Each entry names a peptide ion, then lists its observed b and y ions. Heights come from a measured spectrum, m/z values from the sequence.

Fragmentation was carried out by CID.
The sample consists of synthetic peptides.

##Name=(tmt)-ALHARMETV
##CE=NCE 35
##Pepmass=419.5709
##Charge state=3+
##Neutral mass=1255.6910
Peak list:
219.134 | 7% (y2)
276.179 | 29% (b3^2)
301.207 | 18% (b1)
311.697 | 4% (b4^2)
353.681 | 1% (y6^2)
389.748 | 13% (b5^2)
422.211 | 2% (y7^2)
455.268 | 7% (b6^2)
519.789 | 55% (b7^2)
551.350 | 2% (b3)
570.313 | 100% (b8^2)
635.318 | 5% (y5)
706.355 | 20% (y6)

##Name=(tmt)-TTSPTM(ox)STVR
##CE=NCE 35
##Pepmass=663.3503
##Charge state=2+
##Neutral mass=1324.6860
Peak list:
274.187 | 4% (y2)
331.218 | 27% (b1)
375.235 | 4% (y3)
404.205 | 6% (y7^2)
432.266 | 20% (b2)
462.267 | 9% (y4)
519.298 | 61% (b3)
609.302 | 100% (y5)
616.350 | 14% (b4)
710.350 | 4% (y6)
717.398 | 11% (b5)
807.403 | 27% (y7)
864.433 | 14% (b6)
894.435 | 19% (y8)
951.465 | 7% (b7)
995.483 | 31% (y9)
1052.513 | 11% (b8)
1151.582 | 13% (b9)

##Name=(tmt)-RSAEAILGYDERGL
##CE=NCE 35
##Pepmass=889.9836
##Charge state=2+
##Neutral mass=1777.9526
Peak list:
345.224 | 16% (y3)
386.271 | 4% (b1)
473.303 | 3% (b2)
474.267 | 82% (y4)
485.798 | 3% (b7^2)
514.309 | 6% (b8^2)
544.340 | 4% (b3)
589.294 | 5% (y5)
595.840 | 5% (b9^2)
653.354 | 16% (b10^2)
673.383 | 24% (b4)
697.352 | 2% (y13^2)
717.875 | 7% (b11^2)
744.420 | 6% (b5)
752.357 | 4% (y6)
795.925 | 30% (b12^2)
809.379 | 10% (y7)
824.436 | 17% (b13^2)
857.504 | 18% (b6)
922.463 | 4% (y8)
970.588 | 6% (b7)
1027.610 | 4% (b8)
1035.547 | 2% (y9)
1106.584 | 19% (y10)
1190.673 | 4% (b9)
1235.627 | 2% (y11)
1305.700 | 100% (b10)
1306.664 | 83% (y12)
1393.696 | 11% (y13)
1434.743 | 6% (b11)

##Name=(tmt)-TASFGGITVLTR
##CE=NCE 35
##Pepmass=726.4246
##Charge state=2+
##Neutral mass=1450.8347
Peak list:
276.167 | 9% (y2)
331.218 | 87% (b1)
389.251 | 21% (y3)
402.255 | 76% (b2)
408.751 | 1% (y8^2)
488.319 | 26% (y4)
489.287 | 100% (b3)
525.801 | 2% (y10^2)
589.367 | 42% (y5)
636.355 | 66% (b4)
693.377 | 63% (b5)
702.451 | 19% (y6)

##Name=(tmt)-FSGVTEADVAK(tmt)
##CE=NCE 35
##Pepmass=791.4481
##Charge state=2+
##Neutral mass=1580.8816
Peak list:
376.276 | 29% (y1)
377.239 | 21% (b1)
447.313 | 22% (y2)
464.271 | 12% (b2)
521.292 | 21% (b3)
546.381 | 100% (y3)
620.361 | 37% (b4)
661.408 | 19% (y4)
721.408 | 17% (b5)
732.445 | 30% (y5)
850.451 | 31% (b6)
861.488 | 16% (y6)
921.488 | 15% (b7)
962.536 | 42% (y7)
1036.515 | 92% (b8)
1061.604 | 8% (y8)
1118.625 | 19% (y9)
1135.583 | 23% (b9)
1205.657 | 31% (y10)
1206.620 | 26% (b10)

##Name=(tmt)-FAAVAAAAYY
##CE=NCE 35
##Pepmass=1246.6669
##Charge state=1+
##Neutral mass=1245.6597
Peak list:
377.239 | 6% (b1)
448.276 | 18% (b2)
519.313 | 40% (b3)
618.381 | 48% (b4)
689.418 | 52% (b5)
760.456 | 63% (b6)
831.493 | 79% (b7)
902.530 | 100% (b8)
1065.593 | 33% (b9)

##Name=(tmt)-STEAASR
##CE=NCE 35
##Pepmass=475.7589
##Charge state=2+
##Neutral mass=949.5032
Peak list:
175.119 | 28% (y1)
262.151 | 7% (y2)
317.202 | 15% (b1)
333.188 | 2% (y3)
404.225 | 99% (y4)
418.250 | 17% (b2)
533.268 | 9% (y5)
547.292 | 100% (b3)
618.330 | 51% (b4)
634.315 | 18% (y6)
689.367 | 74% (b5)
776.399 | 50% (b6)

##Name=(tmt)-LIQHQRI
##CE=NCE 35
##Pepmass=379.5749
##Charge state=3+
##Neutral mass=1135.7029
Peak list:
132.102 | 1% (y1)
277.164 | 57% (y4^2)
288.203 | 17% (y2)
343.254 | 37% (b1)
361.232 | 41% (b4^2)
397.735 | 9% (y6^2)
416.262 | 100% (y3)
425.261 | 16% (b5^2)
456.338 | 87% (b2)
503.311 | 9% (b6^2)
553.320 | 96% (y4)
584.397 | 75% (b3)
681.379 | 5% (y5)
721.456 | 3% (b4)

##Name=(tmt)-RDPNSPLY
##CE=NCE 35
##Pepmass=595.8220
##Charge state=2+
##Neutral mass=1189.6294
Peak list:
182.081 | 2% (y1)
295.165 | 6% (y2)
356.701 | 13% (b4^2)
386.271 | 22% (b1)
392.218 | 28% (y3)
400.217 | 22% (b5^2)
448.743 | 33% (b6^2)
479.250 | 13% (y4)
501.298 | 100% (b2)
505.285 | 99% (b7^2)
690.346 | 56% (y6)
712.394 | 8% (b4)
799.426 | 9% (b5)
805.373 | 3% (y7)
896.479 | 1% (b6)
1009.563 | 4% (b7)

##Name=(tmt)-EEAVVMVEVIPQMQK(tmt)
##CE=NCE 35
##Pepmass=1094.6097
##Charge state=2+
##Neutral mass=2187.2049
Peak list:
359.213 | 2% (b1)
376.276 | 4% (y1)
488.255 | 8% (b2)
504.334 | 2% (y2)
559.292 | 13% (b3)
635.375 | 4% (y3)
658.361 | 23% (b4)
757.429 | 27% (b5)
763.433 | 2% (y4)
860.486 | 100% (y5)
888.470 | 27% (b6)
973.570 | 25% (y6)
987.538 | 28% (b7)
1072.639 | 16% (y7)
1116.581 | 23% (b8)
1201.681 | 20% (y8)
1215.649 | 37% (b9)
1300.750 | 16% (y9)
1328.733 | 33% (b10)
1431.790 | 20% (y10)
1530.859 | 13% (y11)
1629.927 | 2% (y12)
1700.964 | 2% (y13)

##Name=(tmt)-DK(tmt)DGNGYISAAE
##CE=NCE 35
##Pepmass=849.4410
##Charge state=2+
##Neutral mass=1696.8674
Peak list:
345.197 | 11% (b1)
377.167 | 1% (y4)
490.251 | 1% (y5)
523.288 | 9% (b6^2)
604.819 | 71% (b7^2)
661.361 | 68% (b8^2)
677.346 | 1% (y11^2)
702.455 | 4% (b2)
704.877 | 66% (b9^2)
710.336 | 5% (y7)
740.396 | 73% (b10^2)
775.914 | 93% (b11^2)
817.482 | 100% (b3)
874.503 | 2% (b4)
881.400 | 9% (y9)
988.546 | 6% (b5)
1045.568 | 1% (b6)
1208.631 | 9% (b7)
1321.715 | 7% (b8)
1353.685 | 9% (y11)
1408.747 | 2% (b9)
1479.784 | 1% (b10)

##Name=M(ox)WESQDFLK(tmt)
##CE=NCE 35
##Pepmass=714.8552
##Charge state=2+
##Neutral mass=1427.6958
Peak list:
334.122 | 35% (b2)
376.276 | 100% (y1)
463.165 | 41% (b3)
489.360 | 69% (y2)
548.298 | 2% (y7^2)
550.197 | 12% (b4)
636.428 | 62% (y3)
641.337 | 6% (y8^2)
678.255 | 19% (b5)
751.455 | 56% (y4)
793.282 | 25% (b6)
879.514 | 23% (y5)
940.351 | 15% (b7)
966.546 | 86% (y6)
1053.435 | 28% (b8)
1095.588 | 36% (y7)
1281.668 | 2% (y8)

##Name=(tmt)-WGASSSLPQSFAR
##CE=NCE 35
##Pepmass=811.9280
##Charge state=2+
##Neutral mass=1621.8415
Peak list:
393.224 | 3% (y3)
409.730 | 3% (y7^2)
416.250 | 21% (b1)
453.246 | 3% (y8^2)
473.271 | 28% (b2)
480.257 | 5% (y4)
544.308 | 35% (b3)
604.307 | 7% (y12^2)
608.315 | 1% (y5)
631.340 | 21% (b4)
705.368 | 67% (y6)
718.372 | 30% (b5)
805.404 | 12% (b6)
818.452 | 6% (y7)
905.484 | 27% (y8)
918.488 | 84% (b7)
992.516 | 20% (y9)
1079.548 | 33% (y10)
1143.600 | 7% (b9)
1150.585 | 18% (y11)
1207.607 | 100% (y12)
1230.632 | 6% (b10)
1377.700 | 5% (b11)
1448.737 | 9% (b12)